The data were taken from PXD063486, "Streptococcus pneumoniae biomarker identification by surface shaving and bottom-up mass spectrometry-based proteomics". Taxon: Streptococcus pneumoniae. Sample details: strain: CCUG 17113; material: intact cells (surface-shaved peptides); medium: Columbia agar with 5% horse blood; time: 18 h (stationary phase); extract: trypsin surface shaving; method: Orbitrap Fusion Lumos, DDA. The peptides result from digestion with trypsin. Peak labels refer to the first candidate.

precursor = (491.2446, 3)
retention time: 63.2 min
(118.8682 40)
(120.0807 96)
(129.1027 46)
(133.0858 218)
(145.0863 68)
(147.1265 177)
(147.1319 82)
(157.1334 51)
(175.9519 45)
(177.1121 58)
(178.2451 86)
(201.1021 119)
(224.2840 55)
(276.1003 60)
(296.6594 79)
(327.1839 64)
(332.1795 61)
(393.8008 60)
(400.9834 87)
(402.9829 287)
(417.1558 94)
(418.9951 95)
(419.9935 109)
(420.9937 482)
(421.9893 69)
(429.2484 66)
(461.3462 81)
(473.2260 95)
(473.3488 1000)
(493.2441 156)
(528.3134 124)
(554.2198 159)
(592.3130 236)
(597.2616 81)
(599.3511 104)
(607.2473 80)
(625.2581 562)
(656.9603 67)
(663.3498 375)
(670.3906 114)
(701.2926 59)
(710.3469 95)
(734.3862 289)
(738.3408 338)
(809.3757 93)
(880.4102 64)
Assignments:
493.2441	y4+
592.3130	y5+
296.6594	y5++
663.3498	y6+
332.1795	y6++
734.3862	y7+
554.2198	b5+
625.2581	b6+
738.3408	b7+
809.3757	b8+
880.4102	b9+
129.1027	y1-H2O+
429.2484	y4-CH4SO+
528.3134	y5-CH4SO+
599.3511	y6-CH4SO+
670.3906	y7-CH4SO+
607.2473	b6-H2O+
597.2616	a6+
710.3469	a7+
Proposed peptides:
1) HEETGALAAVM[+15.9949]QAK (90%)
PTMs: oxidation on M11
Precursor mass error: -1.2 ppm
Explained intensity: 45%
Bond coverage: 6 of 13
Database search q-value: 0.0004
Species: Streptococcus pneumoniae
Precursor neutral mass: 1470.712 Da